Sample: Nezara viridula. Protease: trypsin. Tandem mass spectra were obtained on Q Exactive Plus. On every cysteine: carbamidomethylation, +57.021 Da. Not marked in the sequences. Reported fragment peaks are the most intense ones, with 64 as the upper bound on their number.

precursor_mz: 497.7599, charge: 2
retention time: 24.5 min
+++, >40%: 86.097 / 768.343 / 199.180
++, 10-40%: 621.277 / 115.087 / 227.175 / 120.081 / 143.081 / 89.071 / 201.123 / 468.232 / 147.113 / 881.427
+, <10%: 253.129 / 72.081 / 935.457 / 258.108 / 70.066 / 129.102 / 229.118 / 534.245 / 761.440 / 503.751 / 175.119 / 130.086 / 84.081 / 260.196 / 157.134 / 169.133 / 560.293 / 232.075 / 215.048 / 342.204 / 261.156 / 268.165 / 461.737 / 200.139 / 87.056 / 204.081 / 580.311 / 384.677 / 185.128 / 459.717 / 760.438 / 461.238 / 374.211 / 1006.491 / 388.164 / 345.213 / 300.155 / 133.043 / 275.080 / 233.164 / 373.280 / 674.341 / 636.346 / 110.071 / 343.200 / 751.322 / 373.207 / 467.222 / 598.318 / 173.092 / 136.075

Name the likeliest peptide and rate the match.
ILFSCAQR
Confidence: firm

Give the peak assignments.
m/z 175.119: y1
m/z 374.211: y3
m/z 534.245: y4
m/z 621.277: y5
m/z 768.343: y6
m/z 384.677: y6++
m/z 881.427: y7
m/z 227.175: b2
m/z 751.322: y6-NH3
m/z 199.180: a2
m/z 204.081: CA-CO internal
m/z 232.075: CA internal
m/z 86.097: imm L/I
m/z 120.081: imm F
m/z 133.043: imm C(cam)

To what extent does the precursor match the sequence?
Theoretical m/z 497.7606; mass error -1.3 ppm.

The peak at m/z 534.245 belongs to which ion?
It is y4 at m/z 534.245: the last 4 residues (CAQR), charge 1+.